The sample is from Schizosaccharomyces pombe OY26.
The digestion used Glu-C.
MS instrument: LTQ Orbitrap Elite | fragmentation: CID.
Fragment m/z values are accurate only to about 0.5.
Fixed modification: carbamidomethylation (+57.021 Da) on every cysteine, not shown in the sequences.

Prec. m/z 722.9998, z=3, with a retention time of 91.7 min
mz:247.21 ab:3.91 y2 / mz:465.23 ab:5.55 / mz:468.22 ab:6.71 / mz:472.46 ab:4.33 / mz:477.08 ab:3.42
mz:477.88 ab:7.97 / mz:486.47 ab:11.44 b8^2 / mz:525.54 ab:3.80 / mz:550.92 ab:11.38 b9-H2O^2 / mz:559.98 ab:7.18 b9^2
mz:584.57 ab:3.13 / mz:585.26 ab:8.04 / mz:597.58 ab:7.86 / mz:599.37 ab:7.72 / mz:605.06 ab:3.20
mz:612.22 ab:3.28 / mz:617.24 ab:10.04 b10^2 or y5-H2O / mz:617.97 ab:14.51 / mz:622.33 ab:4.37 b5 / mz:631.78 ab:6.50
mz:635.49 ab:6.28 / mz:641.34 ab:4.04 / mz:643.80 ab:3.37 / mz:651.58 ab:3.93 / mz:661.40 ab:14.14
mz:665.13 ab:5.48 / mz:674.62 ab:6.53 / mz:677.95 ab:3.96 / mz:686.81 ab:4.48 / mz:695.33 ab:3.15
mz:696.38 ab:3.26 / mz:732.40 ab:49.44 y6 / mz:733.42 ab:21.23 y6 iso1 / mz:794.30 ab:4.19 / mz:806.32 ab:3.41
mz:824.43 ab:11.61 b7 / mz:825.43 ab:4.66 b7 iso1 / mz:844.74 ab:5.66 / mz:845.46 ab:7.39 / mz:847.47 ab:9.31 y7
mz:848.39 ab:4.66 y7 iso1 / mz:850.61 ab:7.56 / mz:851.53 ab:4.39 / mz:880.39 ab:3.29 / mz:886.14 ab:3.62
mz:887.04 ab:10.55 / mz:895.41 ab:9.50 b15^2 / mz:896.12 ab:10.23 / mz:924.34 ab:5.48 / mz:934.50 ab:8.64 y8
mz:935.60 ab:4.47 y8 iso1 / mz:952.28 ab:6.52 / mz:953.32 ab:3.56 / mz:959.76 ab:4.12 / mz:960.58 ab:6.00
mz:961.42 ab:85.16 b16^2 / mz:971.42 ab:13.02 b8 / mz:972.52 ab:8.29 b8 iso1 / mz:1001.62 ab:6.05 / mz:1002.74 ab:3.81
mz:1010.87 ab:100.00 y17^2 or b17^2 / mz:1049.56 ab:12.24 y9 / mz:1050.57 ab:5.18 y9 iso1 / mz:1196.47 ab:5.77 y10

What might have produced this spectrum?
M(ox)QKFATTFFDSDPRTMVE 99%

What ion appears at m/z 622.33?
Peak m/z 622.33 -> b5: the first 5 residues (MQKFA), charge 1+.